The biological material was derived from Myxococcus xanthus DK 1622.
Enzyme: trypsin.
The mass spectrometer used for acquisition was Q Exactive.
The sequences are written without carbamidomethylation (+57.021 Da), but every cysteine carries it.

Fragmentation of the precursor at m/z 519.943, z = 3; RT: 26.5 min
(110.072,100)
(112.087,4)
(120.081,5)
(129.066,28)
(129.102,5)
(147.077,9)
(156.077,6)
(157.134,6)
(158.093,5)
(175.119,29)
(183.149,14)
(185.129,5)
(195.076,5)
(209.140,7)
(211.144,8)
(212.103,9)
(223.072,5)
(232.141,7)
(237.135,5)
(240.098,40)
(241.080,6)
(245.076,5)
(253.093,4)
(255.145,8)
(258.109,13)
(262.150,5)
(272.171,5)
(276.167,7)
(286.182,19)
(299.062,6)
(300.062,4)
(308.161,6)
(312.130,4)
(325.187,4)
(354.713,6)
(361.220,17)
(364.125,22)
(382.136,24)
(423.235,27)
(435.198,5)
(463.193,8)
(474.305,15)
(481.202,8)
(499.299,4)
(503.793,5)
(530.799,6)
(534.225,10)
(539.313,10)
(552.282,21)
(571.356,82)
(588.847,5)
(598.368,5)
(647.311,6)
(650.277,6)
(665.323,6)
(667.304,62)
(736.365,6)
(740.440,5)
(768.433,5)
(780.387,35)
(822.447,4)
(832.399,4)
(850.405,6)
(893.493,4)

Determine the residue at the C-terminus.
The residue is arginine (R).

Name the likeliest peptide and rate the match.
1. EDHVALANHPIVSR, probability 99%

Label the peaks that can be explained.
[(175.12, "y1"), (262.15, "y2"), (361.22, "y3"), (474.31, "y4"), (571.36, "y5"), (286.18, "y5 2+"), (354.71, "y6 2+"), (822.45, "y7"), (893.49, "y8"), (503.79, "y9 2+"), (539.31, "y10 2+"), (588.85, "y11 2+"), (245.08, "b2"), (382.14, "b3"), (481.20, "b4"), (665.32, "b6"), (736.37, "b7"), (850.41, "b8"), (158.09, "y1-NH3"), (530.80, "y10-NH3 2+"), (364.13, "b3-H2O"), (463.19, "b4-H2O"), (534.23, "b5-H2O"), (647.31, "b6-H2O"), (832.40, "b8-H2O"), (157.13, "internal AL-CO"), (183.15, "internal PI-CO"), (185.13, "internal AL"), (209.14, "internal HV-CO"), (211.14, "internal PI"), (237.14, "internal HV"), (253.09, "internal DH"), (110.07, "imm. H"), (112.09, "imm. R-NH3")]

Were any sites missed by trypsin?
Count: 0.

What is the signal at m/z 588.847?
The ion at m/z 588.847 is y11 2+, corresponding to the last 11 residues (VALANHPIVSR), charge 2+.

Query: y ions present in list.
y1, y2, y3, y4, y5, y6, y7, y8, y9, y10 and y11.

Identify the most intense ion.
Ion: imm. H. m/z: 110.072. Corresponds to the immonium ion of histidine.